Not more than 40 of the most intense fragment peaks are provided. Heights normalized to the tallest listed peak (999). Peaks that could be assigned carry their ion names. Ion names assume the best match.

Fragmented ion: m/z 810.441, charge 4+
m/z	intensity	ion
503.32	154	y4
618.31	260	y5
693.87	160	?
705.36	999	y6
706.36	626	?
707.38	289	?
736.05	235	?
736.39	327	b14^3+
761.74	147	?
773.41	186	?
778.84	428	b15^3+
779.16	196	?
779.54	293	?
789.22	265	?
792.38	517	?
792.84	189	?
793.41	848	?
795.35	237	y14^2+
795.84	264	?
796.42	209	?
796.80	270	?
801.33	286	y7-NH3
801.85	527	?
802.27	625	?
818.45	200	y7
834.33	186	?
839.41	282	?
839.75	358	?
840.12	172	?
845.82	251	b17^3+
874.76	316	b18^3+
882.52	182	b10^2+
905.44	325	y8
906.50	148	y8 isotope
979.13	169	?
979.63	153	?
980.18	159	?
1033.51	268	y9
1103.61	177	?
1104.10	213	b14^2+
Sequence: SEIDNVK[iTRAQ8plex]K[iTRAQ8plex]QISNLQQSISDAEQR (almost certain)
Modified residues: an iTRAQ 8-plex tag on K7 and an iTRAQ 8-plex tag on K8 | Formula: C122[13C]14H232N40[15N]2O48 | Calculated monoisotopic mass: 3237.7415 Da | Intensity explained: 38% | Bond coverage: 8 of 22 | From protein: Keratin, type II cytoskeletal 1 (KRT1, P04264) | Protein positions: 410-432

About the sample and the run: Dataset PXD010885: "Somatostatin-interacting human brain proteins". The sample is from Homo sapiens. Recorded for this sample: material: brain frontal lobe extract; clinical group: non-dementia postmortem; extract: streptavidin affinity capture eluate with biotinylated somatostatin peptide baits; mixed baits: SST28, SST14, SST14Δ7–10 control. Protease: trypsin. MS2 spectra: CID, acquired on Orbitrap Fusion ETD. The fragment scans are low resolution (about ±0.5 m/z).